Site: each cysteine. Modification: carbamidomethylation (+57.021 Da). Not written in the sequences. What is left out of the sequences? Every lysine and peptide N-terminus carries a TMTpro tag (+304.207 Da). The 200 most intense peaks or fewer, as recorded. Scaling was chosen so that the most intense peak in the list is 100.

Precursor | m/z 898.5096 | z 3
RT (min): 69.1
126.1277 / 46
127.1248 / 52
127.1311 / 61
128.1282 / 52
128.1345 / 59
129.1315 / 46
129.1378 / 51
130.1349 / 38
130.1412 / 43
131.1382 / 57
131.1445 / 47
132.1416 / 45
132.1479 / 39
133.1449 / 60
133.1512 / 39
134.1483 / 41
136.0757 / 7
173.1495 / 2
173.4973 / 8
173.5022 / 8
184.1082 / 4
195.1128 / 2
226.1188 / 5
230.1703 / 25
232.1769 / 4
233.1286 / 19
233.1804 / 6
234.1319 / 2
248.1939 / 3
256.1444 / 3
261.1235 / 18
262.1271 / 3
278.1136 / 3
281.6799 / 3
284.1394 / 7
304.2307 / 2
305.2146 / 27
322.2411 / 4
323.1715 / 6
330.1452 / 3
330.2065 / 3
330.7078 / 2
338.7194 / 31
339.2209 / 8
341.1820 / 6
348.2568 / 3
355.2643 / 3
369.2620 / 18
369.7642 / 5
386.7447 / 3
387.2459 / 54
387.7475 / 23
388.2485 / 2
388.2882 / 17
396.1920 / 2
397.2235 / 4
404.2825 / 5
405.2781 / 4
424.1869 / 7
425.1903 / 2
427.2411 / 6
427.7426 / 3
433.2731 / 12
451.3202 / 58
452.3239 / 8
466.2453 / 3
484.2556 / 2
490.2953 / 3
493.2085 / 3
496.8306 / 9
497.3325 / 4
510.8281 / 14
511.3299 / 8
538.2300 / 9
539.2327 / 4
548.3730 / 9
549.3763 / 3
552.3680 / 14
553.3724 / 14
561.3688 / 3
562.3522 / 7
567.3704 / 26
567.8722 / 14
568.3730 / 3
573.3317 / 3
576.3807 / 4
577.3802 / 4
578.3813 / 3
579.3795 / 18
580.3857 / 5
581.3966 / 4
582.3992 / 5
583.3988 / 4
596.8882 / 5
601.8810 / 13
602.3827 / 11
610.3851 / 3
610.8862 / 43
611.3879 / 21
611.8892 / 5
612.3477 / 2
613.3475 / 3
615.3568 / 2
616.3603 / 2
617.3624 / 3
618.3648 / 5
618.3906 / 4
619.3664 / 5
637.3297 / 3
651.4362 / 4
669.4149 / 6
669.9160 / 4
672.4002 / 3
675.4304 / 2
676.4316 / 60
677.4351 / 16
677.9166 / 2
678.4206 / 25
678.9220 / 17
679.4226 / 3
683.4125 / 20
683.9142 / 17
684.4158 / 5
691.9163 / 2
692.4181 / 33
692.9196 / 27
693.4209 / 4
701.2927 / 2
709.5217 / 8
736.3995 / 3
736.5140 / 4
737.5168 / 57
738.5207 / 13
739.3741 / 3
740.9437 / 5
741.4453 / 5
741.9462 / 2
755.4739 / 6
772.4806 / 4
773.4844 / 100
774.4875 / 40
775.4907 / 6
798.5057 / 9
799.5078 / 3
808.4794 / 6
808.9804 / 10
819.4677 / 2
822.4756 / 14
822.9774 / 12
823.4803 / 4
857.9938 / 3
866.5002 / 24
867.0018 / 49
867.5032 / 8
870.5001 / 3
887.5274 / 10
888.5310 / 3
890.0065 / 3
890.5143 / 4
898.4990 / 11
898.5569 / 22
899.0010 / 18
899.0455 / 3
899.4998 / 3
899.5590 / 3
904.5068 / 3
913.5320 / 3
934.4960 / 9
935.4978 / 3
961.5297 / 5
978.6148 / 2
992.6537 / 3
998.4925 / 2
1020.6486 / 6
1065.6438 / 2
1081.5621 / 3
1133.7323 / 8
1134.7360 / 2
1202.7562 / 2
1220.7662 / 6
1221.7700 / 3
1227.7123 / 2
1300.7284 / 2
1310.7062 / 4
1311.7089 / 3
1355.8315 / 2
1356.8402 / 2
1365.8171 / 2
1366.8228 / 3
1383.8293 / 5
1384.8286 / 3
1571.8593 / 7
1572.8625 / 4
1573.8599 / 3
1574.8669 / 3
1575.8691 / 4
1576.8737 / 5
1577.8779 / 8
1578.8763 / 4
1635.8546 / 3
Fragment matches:
* 451.3202 = y1
* 579.3795 = y2
* 676.4316 = y3
* 338.7194 = y3 2+
* 773.4844 = y4
* 387.2459 = y4 2+
* 887.5274 = y5
* 1310.7062 = y8
* 737.5168 = b1
* 369.2620 = b1 2+
* 1020.6486 = b3
* 510.8281 = b3 2+
* 1133.7323 = b4
* 567.3704 = b4 2+
* 1220.7662 = b5
* 610.8862 = b5 2+
* 1383.8293 = b6
* 692.4181 = b6 2+
* 740.9437 = b7 2+
* 822.4756 = b8 2+
* 561.3688 = y2-H2O
* 562.3522 = y2-NH3
* 281.6799 = y2-NH3 2+
* 330.2065 = y3-NH3 2+
* 755.4739 = y4-H2O
* 870.5001 = y5-NH3
* 1202.7562 = b5-H2O
* 601.8810 = b5-H2O 2+
* 1365.8171 = b6-H2O
* 683.4125 = b6-H2O 2+
* 709.5217 = a1
* 992.6537 = a3
* 1355.8315 = a6
* 195.1128 = internal PP
* 226.1188 = internal PQ
* 233.1286 = internal YP-CO
* 256.1444 = internal PW-CO
* 261.1235 = internal YP
* 278.1136 = internal YN
* 284.1394 = internal PW
* 323.1715 = internal PPQ
* 397.2235 = internal PWL
* 424.1869 = internal YPY
* 484.2556 = internal PWLS
* 538.2300 = internal PYYN
* 136.0757 = Imm-Y
* 305.2146 = cleaved tag
* 126.1277 = reporter
* 127.1248 = reporter
* 127.1311 = reporter
* 128.1282 = reporter
* 128.1345 = reporter
* 129.1315 = reporter
* 129.1378 = reporter
* 130.1349 = reporter
* 130.1412 = reporter
* 131.1382 = reporter
* 131.1445 = reporter
* 132.1416 = reporter
* 132.1479 = reporter
* 133.1449 = reporter
* 133.1512 = reporter
* 134.1483 = reporter
* 234.1319 = internal YP-CO isotope
* 262.1271 = internal YP isotope
* 330.7078 = y3-NH3 2+ isotope
* 339.2209 = y3 2+ isotope
* 369.7642 = b1 2+ isotope
* 387.7475 = y4 2+ isotope
* 388.2485 = y4 2+ 2nd isotope
* 425.1903 = internal YPY isotope
* 452.3239 = y1 isotope
* 511.3299 = b3 2+ isotope
* 539.2327 = internal PYYN isotope
* 567.8722 = b4 2+ isotope
* 568.3730 = b4 2+ 2nd isotope
* 580.3857 = y2 isotope
* 602.3827 = b5-H2O 2+ isotope
* 611.3879 = b5 2+ isotope
* 611.8892 = b5 2+ 2nd isotope
* 677.4351 = y3 isotope
* 683.9142 = b6-H2O 2+ isotope
* 684.4158 = b6-H2O 2+ 2nd isotope
* 692.9196 = b6 2+ isotope
* 693.4209 = b6 2+ 2nd isotope
* 738.5207 = b1 isotope
* 741.4453 = b7 2+ isotope
* 741.9462 = b7 2+ 2nd isotope
* 774.4875 = y4 isotope
* 775.4907 = y4 2nd isotope
* 822.9774 = b8 2+ isotope
* 823.4803 = b8 2+ 2nd isotope
* 888.5310 = y5 isotope
* 1134.7360 = b4 isotope
* 1221.7700 = b5 isotope
* 1311.7089 = y8 isotope
* 1356.8402 = a6 isotope
* 1366.8228 = b6-H2O isotope
* 1384.8286 = b6 isotope
Rank 1: KPWLSYPYYNPPQK - 0.99
Elemental formula: C112[13C]21H196N22[15N]6O30
Monoisotopic mass: 2692.5199 Da
Error: -4.8 ppm
Bond coverage: 12 of 13
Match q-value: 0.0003
Measured neutral mass: 2692.507 Da

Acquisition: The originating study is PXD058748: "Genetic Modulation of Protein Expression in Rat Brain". The sample was obtained from Rattus norvegicus. Recorded for this sample: material: whole brain. Enzymatic digestion was performed using trypsin. Recorded with HCD fragmentation (instrument: Orbitrap Fusion).